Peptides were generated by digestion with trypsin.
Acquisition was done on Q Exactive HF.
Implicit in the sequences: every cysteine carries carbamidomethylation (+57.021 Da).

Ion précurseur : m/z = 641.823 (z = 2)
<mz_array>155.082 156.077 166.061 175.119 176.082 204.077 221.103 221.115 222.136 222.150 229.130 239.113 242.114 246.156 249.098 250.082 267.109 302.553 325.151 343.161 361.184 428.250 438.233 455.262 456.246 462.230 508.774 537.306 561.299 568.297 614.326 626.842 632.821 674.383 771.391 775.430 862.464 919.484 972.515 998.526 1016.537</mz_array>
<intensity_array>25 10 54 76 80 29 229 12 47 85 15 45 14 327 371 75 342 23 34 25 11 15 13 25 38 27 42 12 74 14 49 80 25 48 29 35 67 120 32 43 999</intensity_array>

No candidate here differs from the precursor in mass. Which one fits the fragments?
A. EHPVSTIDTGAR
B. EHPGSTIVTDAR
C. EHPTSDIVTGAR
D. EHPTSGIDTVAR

It's B: EHPGSTIVTDAR. Matches (b and y ions) = 6 for A, 12 for B, 6 for C and 8 for D.

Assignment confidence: 99%
Fragment matches:
| m/z | ion |
|---|---|
| 1016.54 | y(10)+ |
| 249.10 | b(2)-H2O+ |
| 267.11 | b(2)+ |
| 246.16 | y(2)+ |
| 919.48 | y(9)+ |
| 175.12 | y(1)+ |
| 561.30 | y(5)+ |
| 862.46 | y(8)+ |
| 674.38 | y(6)+ |
| 239.11 | a(2)+ |
| 998.53 | y(10)-H2O+ |
| 508.77 | y(10)++ |
| 456.25 | int PGSTI |
| 775.43 | y(7)+ |
| 462.23 | y(4)+ |
| 632.82 | precursor-H2O++ |
| 343.16 | int PGST |
| 155.08 | int PG |
| 229.13 | y(2)-NH3+ |
| 242.11 | int PGS |
| 568.30 | y(11)-H2O++ |
| 361.18 | y(3)+ |